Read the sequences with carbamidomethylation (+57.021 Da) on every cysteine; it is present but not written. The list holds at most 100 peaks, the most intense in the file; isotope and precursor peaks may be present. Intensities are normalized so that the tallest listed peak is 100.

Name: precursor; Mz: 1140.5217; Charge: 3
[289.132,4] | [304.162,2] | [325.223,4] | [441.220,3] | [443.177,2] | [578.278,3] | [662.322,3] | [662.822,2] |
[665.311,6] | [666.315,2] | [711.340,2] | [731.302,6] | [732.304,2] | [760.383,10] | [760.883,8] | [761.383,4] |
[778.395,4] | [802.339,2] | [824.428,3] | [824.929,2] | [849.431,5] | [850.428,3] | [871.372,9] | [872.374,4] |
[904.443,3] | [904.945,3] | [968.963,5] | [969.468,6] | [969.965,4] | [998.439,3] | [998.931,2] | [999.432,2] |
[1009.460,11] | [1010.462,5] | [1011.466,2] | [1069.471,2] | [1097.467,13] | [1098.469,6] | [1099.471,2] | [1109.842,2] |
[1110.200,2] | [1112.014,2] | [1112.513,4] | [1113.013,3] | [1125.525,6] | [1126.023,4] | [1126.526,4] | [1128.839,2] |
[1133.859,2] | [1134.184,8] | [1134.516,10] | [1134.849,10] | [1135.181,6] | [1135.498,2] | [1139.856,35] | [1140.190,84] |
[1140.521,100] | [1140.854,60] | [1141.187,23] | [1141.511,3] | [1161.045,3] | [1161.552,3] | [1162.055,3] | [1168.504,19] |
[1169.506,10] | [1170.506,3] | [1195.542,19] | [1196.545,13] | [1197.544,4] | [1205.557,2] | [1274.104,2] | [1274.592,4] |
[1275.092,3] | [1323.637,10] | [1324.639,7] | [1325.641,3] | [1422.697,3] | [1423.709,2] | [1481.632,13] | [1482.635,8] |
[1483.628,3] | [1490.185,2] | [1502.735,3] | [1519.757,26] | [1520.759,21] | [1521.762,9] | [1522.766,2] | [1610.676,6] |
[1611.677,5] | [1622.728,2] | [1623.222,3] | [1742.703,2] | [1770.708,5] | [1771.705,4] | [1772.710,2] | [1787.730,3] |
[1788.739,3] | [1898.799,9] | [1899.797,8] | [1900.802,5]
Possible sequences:
1. [+42.0106]-NLREGTCPEAPTDECKPVKWCALSHHER (prob. 0.99)
Modifications: acetylation on the N-terminus | Elemental formula: C143H223N45O47S3 | Monoisotopic mass: 3418.5605 Da | Mass error: -5.0 ppm | Cleavages seen: 17 of 27 | Source protein: Serotransferrin (TF, P02787) | Location: 344-371 | Precursor neutral mass: 3418.543 Da | Residues the ladder does not order: N1-C7, P8-E9, P11-D13, E27-R28
Peak annotations: 289.13 = CK internal, 304.16 = y(2), 325.22 = KPV internal, 441.22 = y(3), 443.18 = PTDE internal, 578.28 = y(4), 662.32 = y(10)^2, 662.82 = y(10)^2 iso1, 665.31 = y(5), 666.32 = y(5) iso1, 731.30 = PTDECK internal, 732.30 = PTDECK internal iso1, 760.38 = y(12)^2, 760.88 = y(12)^2 iso1, 761.38 = y(12)^2 iso2, 778.40 = y(6), 824.43 = y(13)^2, 824.93 = y(13)^2 iso1, 849.43 = y(7), 850.43 = y(7) iso1, 904.44 = y(14)^2, 904.95 = y(14)^2 iso1, 968.96 = y(15)^2, 969.47 = y(15)^2 iso1, 969.97 = y(15)^2 iso2, 1009.46 = y(8), 1010.46 = y(8) iso1, 1011.47 = y(8) iso2, 1125.53 = y(18)^2, 1126.02 = y(18)^2 iso1, 1126.53 = y(18)^2 iso2, 1140.52 = prec^3, 1140.85 = prec^3 iso1, 1141.19 = prec^3 iso2, 1161.05 = y(19)^2, 1161.55 = y(19)^2 iso1, 1162.06 = y(19)^2 iso2, 1195.54 = y(9), 1196.55 = y(9) iso1, 1197.54 = y(9) iso2, 1274.10 = y(21)^2, 1323.64 = y(10), 1324.64 = y(10) iso1, 1325.64 = y(10) iso2, 1422.70 = y(11), 1423.71 = y(11) iso1, 1502.74 = y(12)-NH3, 1519.76 = y(12), 1520.76 = y(12) iso1, 1521.76 = y(12) iso2, 1522.77 = y(12) iso3

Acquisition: Source species: Homo sapiens. Sample conditions: strain: primary adipose-derived stem cells; medium: StemPro E8 serum- and albumin-free medium; time: 24 h preconditioning; method: nanoUPLC C18 reversed phase, Q Exactive Plus, positive mode, label-free. enzyme=trypsin. The experiment used HCD for fragmentation.